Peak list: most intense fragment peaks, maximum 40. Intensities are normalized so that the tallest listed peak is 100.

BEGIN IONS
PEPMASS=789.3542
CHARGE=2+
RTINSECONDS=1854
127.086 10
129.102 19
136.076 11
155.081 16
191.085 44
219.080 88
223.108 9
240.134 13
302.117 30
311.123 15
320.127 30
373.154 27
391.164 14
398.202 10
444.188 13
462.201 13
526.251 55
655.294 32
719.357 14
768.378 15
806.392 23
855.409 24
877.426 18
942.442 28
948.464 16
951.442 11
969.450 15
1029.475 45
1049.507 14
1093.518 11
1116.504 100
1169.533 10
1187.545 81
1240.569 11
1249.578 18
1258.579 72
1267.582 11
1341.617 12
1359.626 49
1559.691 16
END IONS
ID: M[Oxidation]ATAASSSSLEKSYE 99%
PTMs: oxidation on M1
Theoretical neutral mass: 1576.6927 Da
Mass error: +0.7 ppm
Bond coverage: 11 of 14
Residues whose order the peaks leave open: M1-A2, K12-S13, Y14-E15
Fragment matches: 136.076: immonium Y | 155.081: b2-CH4SO | 191.085: a2 | 219.080: b2 | 302.117: b3-H2O | 311.123: y2 | 320.127: b3 | 373.154: b4-H2O | 391.164: b4 | 398.202: b5-CH4SO | 444.188: b5-H2O | 462.201: b5 | 526.251: y4 | 655.294: y5 | 768.378: y6 | 855.409: y7 | 942.442: y8 | 1029.475: y9 | 1116.504: y10 | 1169.533: y11-H2O | 1187.545: y11 | 1240.569: y12-H2O | 1249.578: b13-H2O | 1258.579: y12 | 1267.582: b13 | 1341.617: y13-H2O | 1359.626: y13

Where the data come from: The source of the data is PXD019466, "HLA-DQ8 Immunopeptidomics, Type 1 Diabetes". Origin (species): Homo sapiens. Recorded for this sample: material: B lymphoblastoid cells (EBV-transformed), HLA-DQ8 immunopurified peptides; extract: anti-HLA-DQ immunoaffinity, acid elution. The analysis was done without digesting the sample with a protease. MS used: Orbitrap Fusion.